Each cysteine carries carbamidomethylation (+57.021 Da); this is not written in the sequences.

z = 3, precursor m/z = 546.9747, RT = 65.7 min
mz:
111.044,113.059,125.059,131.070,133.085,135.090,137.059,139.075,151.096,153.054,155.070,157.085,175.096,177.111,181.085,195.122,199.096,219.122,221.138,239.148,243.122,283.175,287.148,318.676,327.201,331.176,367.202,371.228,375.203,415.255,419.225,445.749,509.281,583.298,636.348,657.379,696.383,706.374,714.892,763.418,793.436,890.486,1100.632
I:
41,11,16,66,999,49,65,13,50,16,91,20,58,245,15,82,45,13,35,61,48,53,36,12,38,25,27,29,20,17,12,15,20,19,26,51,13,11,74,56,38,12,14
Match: LPN[Deamidated]GRPLPPLFNFR - high, 90%
Monoisotopic mass: 1637.9042 Da
Error: -1.2 ppm
From protein: non-specific serine/threonine protein kinase (Os03g0841800, Q0DLX0)
Order taken from the database: G4-R5, F11-R14
Peak assignments:
- y4, 583.298
- y5, 696.383
- y6, 793.436
- y7, 890.486
- y7(2+), 445.749
- y9, 1100.632
- y11(2+), 657.379
- y12(2+), 714.892
- y13(2+), 763.418
- y13(3+), 509.281
- b6, 636.348
- b6(2+), 318.676
- y12-NH3(2+), 706.374

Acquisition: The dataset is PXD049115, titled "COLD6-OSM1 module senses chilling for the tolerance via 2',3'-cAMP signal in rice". The sample under study is from Oryza sativa. Conditions of this sample: material: seedling; genotype: COLD6ind-GFP transgenic; treatment: chilling 4 °C; time: 1 h chilling, three-leaf stage; extract: anti-GFP co-immunoprecipitation. For digestion, trypsin was used. The instrument was Orbitrap Fusion Lumos, and the fragmentation method was HCD.